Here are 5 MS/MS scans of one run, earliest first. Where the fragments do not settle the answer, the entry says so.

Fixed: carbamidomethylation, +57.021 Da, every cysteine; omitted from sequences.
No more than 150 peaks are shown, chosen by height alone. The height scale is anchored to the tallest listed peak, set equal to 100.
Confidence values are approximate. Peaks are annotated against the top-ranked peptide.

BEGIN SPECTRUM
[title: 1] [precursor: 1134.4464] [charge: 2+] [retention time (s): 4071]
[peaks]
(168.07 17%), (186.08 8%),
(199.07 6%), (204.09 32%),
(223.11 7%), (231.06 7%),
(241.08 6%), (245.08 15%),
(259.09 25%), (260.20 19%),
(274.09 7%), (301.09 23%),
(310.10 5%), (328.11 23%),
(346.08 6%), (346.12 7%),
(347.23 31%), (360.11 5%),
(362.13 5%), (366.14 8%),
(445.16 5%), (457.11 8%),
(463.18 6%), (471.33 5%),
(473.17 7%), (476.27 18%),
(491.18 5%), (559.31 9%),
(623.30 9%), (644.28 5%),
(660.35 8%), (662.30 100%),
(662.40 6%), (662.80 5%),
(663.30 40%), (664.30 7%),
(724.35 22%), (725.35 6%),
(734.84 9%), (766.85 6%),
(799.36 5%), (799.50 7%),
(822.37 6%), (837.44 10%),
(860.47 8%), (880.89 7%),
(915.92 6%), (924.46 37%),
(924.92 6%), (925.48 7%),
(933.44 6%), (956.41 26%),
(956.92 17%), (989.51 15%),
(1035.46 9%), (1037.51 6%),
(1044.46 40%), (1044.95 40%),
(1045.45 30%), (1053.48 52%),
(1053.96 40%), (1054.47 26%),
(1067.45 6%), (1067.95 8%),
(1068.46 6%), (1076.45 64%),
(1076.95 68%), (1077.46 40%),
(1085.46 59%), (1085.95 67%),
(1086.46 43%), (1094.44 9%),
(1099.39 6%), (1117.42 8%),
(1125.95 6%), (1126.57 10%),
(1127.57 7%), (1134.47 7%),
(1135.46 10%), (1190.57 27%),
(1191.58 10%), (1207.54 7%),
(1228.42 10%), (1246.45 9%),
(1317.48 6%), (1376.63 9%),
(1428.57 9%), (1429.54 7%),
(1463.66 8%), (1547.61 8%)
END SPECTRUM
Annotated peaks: y2 = 260.20 | y3 = 347.23 | y4 = 476.27 | y5 = 623.30 | y6 = 724.35 | y7 = 837.44 | y8 = 924.46 | y10 = 1190.57 | y12 = 1376.63 | y13 = 1463.66 | b2 = 259.09 | b3 = 346.12 | y5-CH4SO = 559.31 | y6-CH4SO = 660.35 | y8-CH4SO = 860.47 | y9-CH4SO = 989.51 | y10-CH4SO = 1126.57 | y14-H3PO4++ = 766.85 | y17-H3PO4++ = 956.41 | b2-H2O = 241.08 | b3-H2O = 328.11 | b4-H2O = 491.18 | b11-H3PO4 = 1246.45 | b14-H3PO4 = 1547.61 | precursor-H3PO4++ = 1085.46 | precursor-NH3++ = 1125.95 | y6 M+1 = 725.35 | y17-H3PO4++ M+1 = 956.92 | precursor-H3PO4++ M+1 = 1085.95 | precursor-H3PO4++ M+2 = 1086.46 | y10-CH4SO M+1 = 1127.57 | y10 M+1 = 1191.58
Ranking: {"EESYES[Phospho]SGEHESLTM[Oxidation]ESLK": "high, 90%", "EESYESS[Phospho]GEHESLTM[Oxidation]ESLK": "very low, 5%"}
Too few site-determining ions to place the modification firmly.
Modifications: phosphorylation on S6 and oxidation on M15
Matched intensity: 38%
Order not shown by the fragments: Y4-S6, G8-E9, H10-E11, L18-K19

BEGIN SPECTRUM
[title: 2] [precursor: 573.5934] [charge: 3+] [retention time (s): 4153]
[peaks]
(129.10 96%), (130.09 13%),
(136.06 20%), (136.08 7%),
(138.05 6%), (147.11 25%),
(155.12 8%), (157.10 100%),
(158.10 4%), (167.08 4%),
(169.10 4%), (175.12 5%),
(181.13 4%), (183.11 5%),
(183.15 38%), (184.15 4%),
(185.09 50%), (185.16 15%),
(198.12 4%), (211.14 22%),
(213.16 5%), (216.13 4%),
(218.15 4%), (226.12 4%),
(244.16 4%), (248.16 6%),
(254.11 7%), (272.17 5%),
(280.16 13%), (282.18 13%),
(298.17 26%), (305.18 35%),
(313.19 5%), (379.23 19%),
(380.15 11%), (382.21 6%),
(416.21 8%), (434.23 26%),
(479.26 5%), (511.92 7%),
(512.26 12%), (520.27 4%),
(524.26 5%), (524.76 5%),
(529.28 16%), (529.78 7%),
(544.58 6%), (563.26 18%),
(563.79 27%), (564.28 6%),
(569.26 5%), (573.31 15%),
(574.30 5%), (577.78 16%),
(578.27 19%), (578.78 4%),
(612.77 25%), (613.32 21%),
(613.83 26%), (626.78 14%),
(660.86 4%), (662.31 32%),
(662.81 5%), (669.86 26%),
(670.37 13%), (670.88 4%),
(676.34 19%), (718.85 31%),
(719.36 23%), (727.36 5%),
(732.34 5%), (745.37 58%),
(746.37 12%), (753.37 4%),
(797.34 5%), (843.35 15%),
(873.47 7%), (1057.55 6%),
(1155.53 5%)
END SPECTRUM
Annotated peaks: y1 = 147.11 | y2 = 248.16 | y3 = 305.18 | y4 = 434.23 | y5 = 563.26 | y6 = 676.34 | y7 = 843.35 | y10 = 1155.53 | y10++ = 578.27 | y14+++ = 544.58 | b2 = 185.09 | b3 = 298.17 | y1-H2O = 129.10 | y1-NH3 = 130.09 | y4-H2O = 416.21 | y7-H3PO4 = 745.37 | y8-H3PO4 = 873.47 | y10-H3PO4 = 1057.55 | y10-H3PO4++ = 529.28 | y10-H2O++ = 569.26 | y11-H3PO4++ = 612.77 | y12-H3PO4++ = 662.31 | y13-H3PO4++ = 718.85 | b2-H2O = 167.08 | b3-H2O = 280.16 | b4-H2O = 379.23 | a2 = 157.10 | int PL-CO = 183.15 | int LV-CO = 185.16 | int SK-H2O = 198.12 | int PL = 211.14 | int LV = 213.16 | int SK = 216.13 | int PSK = 313.19 | a2 M+1 = 158.10 | int PL-CO M+1 = 184.15 | y10-H3PO4++ M+1 = 529.78 | y12-H3PO4++ M+1 = 662.81 | y13-H3PO4++ M+1 = 719.36 | y7-H3PO4 M+1 = 746.37
Ranking: {"SPLVS[Phospho]PSKS[Phospho]LEEGTK": "very high, 99%"}
Modifications: phosphorylation on S5 and phosphorylation on S9
Matched intensity: 70%
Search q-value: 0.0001
Order not shown by the fragments: V4-S5, P6-K8

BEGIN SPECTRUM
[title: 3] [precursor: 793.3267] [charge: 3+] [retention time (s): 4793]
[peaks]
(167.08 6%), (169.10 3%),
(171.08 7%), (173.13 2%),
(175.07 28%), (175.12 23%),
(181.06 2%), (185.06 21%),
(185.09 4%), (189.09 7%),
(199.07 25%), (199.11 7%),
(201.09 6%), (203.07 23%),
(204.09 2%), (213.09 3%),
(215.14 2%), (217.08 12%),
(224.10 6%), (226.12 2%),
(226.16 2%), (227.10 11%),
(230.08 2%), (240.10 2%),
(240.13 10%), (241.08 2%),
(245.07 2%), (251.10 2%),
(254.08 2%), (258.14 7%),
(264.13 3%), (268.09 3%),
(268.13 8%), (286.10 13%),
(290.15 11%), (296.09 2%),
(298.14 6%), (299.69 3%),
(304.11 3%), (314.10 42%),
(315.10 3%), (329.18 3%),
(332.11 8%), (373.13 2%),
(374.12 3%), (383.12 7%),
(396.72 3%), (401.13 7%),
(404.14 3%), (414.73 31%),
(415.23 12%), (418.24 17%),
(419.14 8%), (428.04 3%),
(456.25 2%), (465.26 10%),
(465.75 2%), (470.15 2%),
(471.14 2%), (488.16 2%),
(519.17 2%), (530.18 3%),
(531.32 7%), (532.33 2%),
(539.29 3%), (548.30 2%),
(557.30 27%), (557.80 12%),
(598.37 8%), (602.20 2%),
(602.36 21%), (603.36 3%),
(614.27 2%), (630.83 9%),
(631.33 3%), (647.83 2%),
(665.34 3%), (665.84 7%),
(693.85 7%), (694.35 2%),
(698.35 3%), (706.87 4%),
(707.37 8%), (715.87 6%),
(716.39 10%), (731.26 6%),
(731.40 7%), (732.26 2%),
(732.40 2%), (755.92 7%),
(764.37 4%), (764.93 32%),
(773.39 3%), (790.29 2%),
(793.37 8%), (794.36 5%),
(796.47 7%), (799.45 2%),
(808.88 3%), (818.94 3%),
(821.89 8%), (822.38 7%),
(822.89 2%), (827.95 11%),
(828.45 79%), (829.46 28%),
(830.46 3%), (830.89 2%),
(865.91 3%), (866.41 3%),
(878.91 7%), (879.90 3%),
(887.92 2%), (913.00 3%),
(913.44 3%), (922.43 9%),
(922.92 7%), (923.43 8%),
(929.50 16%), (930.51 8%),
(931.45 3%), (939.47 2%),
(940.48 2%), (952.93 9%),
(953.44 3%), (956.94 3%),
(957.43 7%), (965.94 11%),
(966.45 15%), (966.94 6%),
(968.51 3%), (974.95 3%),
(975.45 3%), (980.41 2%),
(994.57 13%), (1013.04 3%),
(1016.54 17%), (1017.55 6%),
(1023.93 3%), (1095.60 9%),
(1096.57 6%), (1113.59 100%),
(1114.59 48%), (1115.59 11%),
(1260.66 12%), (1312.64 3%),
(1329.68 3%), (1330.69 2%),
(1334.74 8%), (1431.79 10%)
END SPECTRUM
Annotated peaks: y1 = 175.12 | y2 = 290.15 | y3 = 418.24 | y4 = 531.32 | y5 = 602.36 | y6 = 731.40 | y7 = 828.45 | y7++ = 414.73 | y8 = 929.50 | y8++ = 465.26 | y9 = 1016.54 | y10 = 1113.59 | y10++ = 557.30 | y11 = 1260.66 | y11++ = 630.83 | y18++ = 1023.93 | b2 = 203.07 | b3 = 332.11 | b4 = 419.14 | y8-H2O++ = 456.25 | y10-NH3 = 1096.57 | y10-H2O++ = 548.30 | y12-H3PO4 = 1329.68 | y12-H3PO4++ = 665.34 | y13-H3PO4++ = 715.87 | y14-H3PO4++ = 773.39 | y15-H3PO4++ = 830.89 | y16-H3PO4++ = 887.92 | y18-H3PO4++ = 974.95 | b2-H2O = 185.06 | b3-H2O = 314.10 | b4-H2O = 401.13 | b5-H2O = 488.16 | b6-H2O = 602.20 | a2 = 175.07 | a3 = 304.11 | int PS-H2O = 167.08 | int ST-H2O = 171.08 | int PS = 185.09 | int ST = 189.09 | int SE-H2O = 199.07 | int TP = 199.11 | int EA = 201.09 | int SE = 217.08 | int PE = 227.10 | int ND = 230.08 | int PEA = 298.14 | int SSND = 404.14 | b3-H2O M+1 = 315.10 | y7++ M+1 = 415.23 | y4 M+1 = 532.33 | y10++ M+1 = 557.80 | y5 M+1 = 603.36 | y11++ M+1 = 631.33 | y6 M+1 = 732.40 | y7 M+1 = 829.46 | y7 M+2 = 830.46 | y8 M+1 = 930.51 | y18-H3PO4++ M+1 = 975.45 | y9 M+1 = 1017.55 | y10 M+1 = 1114.59 | y10 M+2 = 1115.59 | y12-H3PO4 M+1 = 1330.69
Ranking: {"DSESSNDDTS[Phospho]FPSTPEAIKDR": "high, 95%"}
Modifications: phosphorylation on S10
Matched intensity: 65%
Order not shown by the fragments: D1-S2, S5-S10

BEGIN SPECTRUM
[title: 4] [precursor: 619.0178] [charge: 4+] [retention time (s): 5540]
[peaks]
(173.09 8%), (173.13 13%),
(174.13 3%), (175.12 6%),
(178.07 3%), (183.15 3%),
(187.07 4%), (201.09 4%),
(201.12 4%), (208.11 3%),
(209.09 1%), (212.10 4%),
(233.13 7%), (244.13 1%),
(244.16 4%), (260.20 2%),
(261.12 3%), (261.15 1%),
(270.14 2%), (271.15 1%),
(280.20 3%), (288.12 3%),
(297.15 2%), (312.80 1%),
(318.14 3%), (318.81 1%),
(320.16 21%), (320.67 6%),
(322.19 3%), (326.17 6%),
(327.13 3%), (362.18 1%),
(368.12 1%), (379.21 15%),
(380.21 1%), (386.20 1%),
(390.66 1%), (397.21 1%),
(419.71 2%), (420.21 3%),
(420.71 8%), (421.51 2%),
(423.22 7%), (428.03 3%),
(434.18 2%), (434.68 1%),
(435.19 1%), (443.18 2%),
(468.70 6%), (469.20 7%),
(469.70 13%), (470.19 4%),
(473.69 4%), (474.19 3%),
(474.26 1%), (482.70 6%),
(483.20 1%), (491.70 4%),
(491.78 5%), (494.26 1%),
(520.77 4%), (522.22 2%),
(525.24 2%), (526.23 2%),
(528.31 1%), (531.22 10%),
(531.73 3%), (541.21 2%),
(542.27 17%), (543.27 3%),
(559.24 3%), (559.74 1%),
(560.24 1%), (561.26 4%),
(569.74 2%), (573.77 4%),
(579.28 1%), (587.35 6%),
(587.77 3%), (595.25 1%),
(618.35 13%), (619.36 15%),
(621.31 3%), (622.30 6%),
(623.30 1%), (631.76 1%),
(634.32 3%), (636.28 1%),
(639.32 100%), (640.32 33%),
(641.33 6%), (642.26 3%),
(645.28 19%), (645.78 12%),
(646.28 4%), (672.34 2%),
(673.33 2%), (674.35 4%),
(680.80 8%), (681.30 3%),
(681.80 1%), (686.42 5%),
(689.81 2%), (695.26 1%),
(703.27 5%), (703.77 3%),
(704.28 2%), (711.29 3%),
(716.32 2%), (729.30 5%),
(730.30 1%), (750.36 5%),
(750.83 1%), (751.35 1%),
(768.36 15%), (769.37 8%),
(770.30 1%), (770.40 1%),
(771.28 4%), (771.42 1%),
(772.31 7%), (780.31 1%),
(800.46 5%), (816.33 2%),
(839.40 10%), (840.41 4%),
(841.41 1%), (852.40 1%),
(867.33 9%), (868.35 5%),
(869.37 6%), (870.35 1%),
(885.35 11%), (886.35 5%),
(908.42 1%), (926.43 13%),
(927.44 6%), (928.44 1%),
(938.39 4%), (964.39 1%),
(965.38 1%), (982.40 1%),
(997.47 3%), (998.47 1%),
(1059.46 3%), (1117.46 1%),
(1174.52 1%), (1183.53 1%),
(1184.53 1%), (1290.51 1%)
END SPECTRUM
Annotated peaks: y1 = 175.12 | y2 = 322.19 | y3 = 379.21 | y4 = 542.27 | y5 = 639.32 | y5++ = 320.16 | y6 = 768.36 | y7 = 839.40 | y7++ = 420.21 | y8 = 926.43 | y9 = 997.47 | y11 = 1183.53 | b2 = 173.09 | b3 = 244.13 | b5 = 541.21 | b6 = 642.26 | b7 = 729.30 | b8 = 816.33 | b12 = 1290.51 | b13++ = 703.27 | y3-NH3 = 362.18 | y4-NH3 = 525.24 | y5-NH3 = 622.30 | y6-H2O = 750.36 | y6-NH3 = 751.35 | y8-H2O = 908.42 | b7-H2O = 711.29 | b9-H3PO4 = 885.35 | b9-H3PO4++ = 443.18 | b10-H3PO4 = 982.40 | b10-H3PO4++ = 491.70 | b14-H3PO4++ = 689.81 | int DA = 187.07 | int AE = 201.09 | int PY-CO = 233.13 | int PY = 261.12 | int SAE = 288.12 | int PYG = 318.14 | int PID = 326.17 | int PIDA = 397.21 | int PPID = 423.22 | int PPIDA = 494.26 | y5++ M+1 = 320.67 | y3 M+1 = 380.21 | y4 M+1 = 543.27 | y5-NH3 M+1 = 623.30 | y5 M+1 = 640.32 | y5 M+2 = 641.33 | b13++ M+1 = 703.77 | b13++ M+2 = 704.28 | b7 M+1 = 730.30 | y6 M+1 = 769.37 | y7 M+1 = 840.41 | y7 M+2 = 841.41 | b9-H3PO4 M+1 = 886.35 | y8 M+1 = 927.44 | y8 M+2 = 928.44 | y9 M+1 = 998.47 | y11 M+1 = 1184.53
Ranking: {"TAACHTSSS[Phospho]PPIDAASAEPYGFR": "high, 95%"}
Modifications: phosphorylation on S9
Matched intensity: 55%
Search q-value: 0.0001
Order not shown by the fragments: T1-A2, C4-H5, S9-I12

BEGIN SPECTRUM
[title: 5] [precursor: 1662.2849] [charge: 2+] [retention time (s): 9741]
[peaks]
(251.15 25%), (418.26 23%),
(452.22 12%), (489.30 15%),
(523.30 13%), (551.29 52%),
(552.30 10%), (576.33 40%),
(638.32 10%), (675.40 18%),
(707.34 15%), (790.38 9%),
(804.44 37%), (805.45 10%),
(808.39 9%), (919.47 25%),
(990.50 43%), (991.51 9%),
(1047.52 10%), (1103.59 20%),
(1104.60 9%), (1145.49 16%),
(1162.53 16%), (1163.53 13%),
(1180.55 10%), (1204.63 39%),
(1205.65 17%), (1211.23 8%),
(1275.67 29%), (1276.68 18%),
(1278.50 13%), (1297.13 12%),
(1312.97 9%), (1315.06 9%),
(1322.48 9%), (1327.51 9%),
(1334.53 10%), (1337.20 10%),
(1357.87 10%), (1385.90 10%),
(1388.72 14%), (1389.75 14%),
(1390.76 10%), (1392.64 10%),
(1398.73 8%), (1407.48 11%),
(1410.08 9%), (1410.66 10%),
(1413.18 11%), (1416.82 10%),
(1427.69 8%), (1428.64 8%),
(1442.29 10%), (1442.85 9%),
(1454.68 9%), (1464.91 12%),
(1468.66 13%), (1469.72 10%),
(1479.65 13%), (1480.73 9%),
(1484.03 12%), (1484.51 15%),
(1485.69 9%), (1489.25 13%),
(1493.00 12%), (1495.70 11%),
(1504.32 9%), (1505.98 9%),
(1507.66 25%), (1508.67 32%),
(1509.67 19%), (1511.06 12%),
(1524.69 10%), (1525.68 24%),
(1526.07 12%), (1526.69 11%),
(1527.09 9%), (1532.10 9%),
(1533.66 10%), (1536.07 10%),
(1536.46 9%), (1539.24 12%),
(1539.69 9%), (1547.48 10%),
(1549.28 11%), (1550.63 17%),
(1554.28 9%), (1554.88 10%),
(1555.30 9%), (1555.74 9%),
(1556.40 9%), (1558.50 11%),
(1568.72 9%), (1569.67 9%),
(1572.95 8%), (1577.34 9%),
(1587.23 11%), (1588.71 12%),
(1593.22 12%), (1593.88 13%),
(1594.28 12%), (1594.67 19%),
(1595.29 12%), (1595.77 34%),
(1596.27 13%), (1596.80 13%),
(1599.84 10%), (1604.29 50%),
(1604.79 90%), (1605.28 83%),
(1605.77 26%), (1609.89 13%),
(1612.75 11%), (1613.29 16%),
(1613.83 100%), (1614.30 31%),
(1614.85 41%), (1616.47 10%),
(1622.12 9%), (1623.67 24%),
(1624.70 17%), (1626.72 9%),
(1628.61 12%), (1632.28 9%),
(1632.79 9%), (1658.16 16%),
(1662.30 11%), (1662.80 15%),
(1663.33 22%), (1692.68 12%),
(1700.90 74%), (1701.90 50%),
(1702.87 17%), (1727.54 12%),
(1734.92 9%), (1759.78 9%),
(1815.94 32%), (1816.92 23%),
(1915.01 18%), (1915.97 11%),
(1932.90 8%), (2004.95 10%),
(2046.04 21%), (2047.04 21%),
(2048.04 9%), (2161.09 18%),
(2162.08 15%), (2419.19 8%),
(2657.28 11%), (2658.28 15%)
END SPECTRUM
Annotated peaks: y4 = 418.26 | y5 = 489.30 | y6 = 576.33 | y7 = 675.40 | y8 = 804.44 | y9 = 919.47 | y10 = 990.50 | y11 = 1103.59 | y12 = 1204.63 | y13 = 1275.67 | y17 = 1700.90 | y18 = 1815.94 | y20 = 2046.04 | b2 = 251.15 | b4 = 452.22 | b5 = 551.29 | b6 = 638.32 | b15 = 1623.67 | b7-H3PO4 = 707.34 | b8-H3PO4 = 808.39 | b11-H2O = 1145.49 | b12-H3PO4 = 1180.55 | b14-H3PO4 = 1410.66 | b15-H3PO4 = 1525.68 | b16-H2O = 1692.68 | a5 = 523.30 | precursor-H3PO4++ = 1613.29 | b5 M+1 = 552.30 | y8 M+1 = 805.45 | y10 M+1 = 991.51 | y11 M+1 = 1104.60 | y13 M+1 = 1276.68 | b15-H3PO4 M+1 = 1526.69 | y17 M+1 = 1701.90 | y20 M+1 = 2047.04 | y20 M+2 = 2048.04
Ranking: {"HLSNVSS[Phospho]TGSIDMVDSPQLATLADEVSASLAK": "moderate, 65%", "HLSNVSST[Phospho]GSIDMVDSPQLATLADEVSASLAK": "very low, 20%", "HLSNVSSTGS[Phospho]IDMVDSPQLATLADEVSASLAK": "very low, 10%"}
Too few site-determining ions to place the modification firmly.

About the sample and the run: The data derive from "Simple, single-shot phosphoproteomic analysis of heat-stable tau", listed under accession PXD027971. The study covers Macaca mulatta and Rattus norvegicus. Sample conditions: material: dorsolateral prefrontal cortex; time: 7 years of age; age group: young; extract: heat-stable fraction, TiO2 phosphopeptide enrichment. Enzyme used for proteolysis: trypsin. Instrument = Q Exactive.